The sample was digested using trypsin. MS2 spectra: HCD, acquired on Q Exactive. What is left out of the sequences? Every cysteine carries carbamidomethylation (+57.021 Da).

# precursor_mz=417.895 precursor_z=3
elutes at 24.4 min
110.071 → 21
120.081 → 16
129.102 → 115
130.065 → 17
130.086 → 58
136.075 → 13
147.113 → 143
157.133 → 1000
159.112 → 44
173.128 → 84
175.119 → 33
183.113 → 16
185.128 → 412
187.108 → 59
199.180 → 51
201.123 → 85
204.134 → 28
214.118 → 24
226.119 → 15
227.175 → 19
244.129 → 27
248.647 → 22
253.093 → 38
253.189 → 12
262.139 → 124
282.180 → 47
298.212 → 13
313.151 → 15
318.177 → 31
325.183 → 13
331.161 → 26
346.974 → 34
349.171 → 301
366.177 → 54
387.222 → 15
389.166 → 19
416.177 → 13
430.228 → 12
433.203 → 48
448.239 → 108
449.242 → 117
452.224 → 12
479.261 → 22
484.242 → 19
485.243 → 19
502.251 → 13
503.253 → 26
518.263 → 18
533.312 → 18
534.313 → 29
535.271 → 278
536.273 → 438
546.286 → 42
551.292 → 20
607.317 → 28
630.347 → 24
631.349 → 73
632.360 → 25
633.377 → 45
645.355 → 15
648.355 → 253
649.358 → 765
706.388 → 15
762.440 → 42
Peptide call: LDHIQVLDNGK (fairly high)
Elemental formula: C54H90N16O18
Matched intensity: 14%
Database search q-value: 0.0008
Peak labels: 110.071 Imm-H, 129.102 y1-H2O, 130.086 y1-NH3, 147.113 y1, 187.108 y2-NH3, 201.123 a2, 204.134 y2, 318.177 y3, 366.177 b3, 416.177 y4-NH3, 433.203 y4, 479.261 b4, 546.286 y5, 607.317 b5, 645.355 y6, 706.388 b6